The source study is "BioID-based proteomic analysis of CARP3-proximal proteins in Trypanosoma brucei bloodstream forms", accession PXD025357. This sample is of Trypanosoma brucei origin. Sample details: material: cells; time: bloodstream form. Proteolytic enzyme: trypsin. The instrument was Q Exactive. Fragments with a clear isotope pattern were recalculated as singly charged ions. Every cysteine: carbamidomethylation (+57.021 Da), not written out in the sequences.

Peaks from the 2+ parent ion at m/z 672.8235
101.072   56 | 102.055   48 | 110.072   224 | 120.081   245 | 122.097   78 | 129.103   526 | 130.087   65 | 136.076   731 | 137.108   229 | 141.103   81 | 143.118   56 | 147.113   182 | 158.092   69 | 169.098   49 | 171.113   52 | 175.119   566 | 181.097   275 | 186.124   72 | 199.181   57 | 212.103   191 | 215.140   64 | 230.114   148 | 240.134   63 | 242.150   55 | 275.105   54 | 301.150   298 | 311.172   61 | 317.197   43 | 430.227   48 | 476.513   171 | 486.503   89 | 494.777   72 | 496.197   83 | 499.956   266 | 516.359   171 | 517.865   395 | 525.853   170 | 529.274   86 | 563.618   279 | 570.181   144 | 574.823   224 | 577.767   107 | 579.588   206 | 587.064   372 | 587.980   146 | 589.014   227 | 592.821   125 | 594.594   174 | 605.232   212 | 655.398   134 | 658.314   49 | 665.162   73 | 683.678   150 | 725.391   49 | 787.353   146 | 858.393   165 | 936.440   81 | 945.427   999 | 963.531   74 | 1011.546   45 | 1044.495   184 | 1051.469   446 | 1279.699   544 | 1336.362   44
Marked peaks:
  945.427 y9
  175.119 y1
  301.150 b4
  212.103 b3-18
  1044.495 y10
  858.393 y8
  230.114 b3
  787.353 y7
  529.274 y5
  158.092 y1-17
  242.150 internal-AAV
  658.314 y6
  102.055 imm(E)
  317.197 y3
Candidate peptides:
* ASAAVSAEEPDAAR (secure)
Modifications: none | Monoisotopic mass: 1343.6317 Da | Mass error: +0.5 ppm | Cleavages seen: 9 of 13 | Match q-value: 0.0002 | Protein match: Uncharacterized protein (Tb03.48K5.250, Q582R4) | Protein positions: 374-387 | Organism: Trypanosoma brucei | Order not fixed by the main ion series: A1-A3, P10-D11